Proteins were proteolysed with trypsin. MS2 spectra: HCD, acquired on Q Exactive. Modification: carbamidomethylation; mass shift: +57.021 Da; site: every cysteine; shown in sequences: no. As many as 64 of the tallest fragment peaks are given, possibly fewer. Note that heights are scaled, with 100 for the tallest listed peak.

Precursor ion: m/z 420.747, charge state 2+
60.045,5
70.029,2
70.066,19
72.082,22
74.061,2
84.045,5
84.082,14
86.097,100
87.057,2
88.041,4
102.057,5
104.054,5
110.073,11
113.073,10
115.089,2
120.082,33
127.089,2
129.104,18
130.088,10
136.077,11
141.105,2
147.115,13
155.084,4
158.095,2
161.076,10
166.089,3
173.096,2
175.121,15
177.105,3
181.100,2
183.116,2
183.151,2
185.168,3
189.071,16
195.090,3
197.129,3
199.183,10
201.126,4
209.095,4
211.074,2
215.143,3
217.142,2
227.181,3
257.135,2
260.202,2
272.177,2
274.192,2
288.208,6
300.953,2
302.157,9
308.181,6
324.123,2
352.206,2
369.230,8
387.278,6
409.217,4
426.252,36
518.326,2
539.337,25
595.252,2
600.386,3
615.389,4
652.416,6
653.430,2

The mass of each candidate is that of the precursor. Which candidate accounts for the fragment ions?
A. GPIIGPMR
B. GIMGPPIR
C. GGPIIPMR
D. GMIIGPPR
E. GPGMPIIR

Which one? D, GMIIGPPR.

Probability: 99%
Fragment matches: imm. L/I = 86.097; y4 = 426.252; y5 = 539.337; imm. P = 70.066; b2 = 189.071; y1 = 175.121; a2 = 161.076; b3 = 302.157; y3 = 369.230; y6 = 652.416; imm. M = 104.054; internal GP = 155.084; y3-NH3 = 352.206; y2 = 272.177; y1-NH3 = 158.095; internal GP-CO = 127.089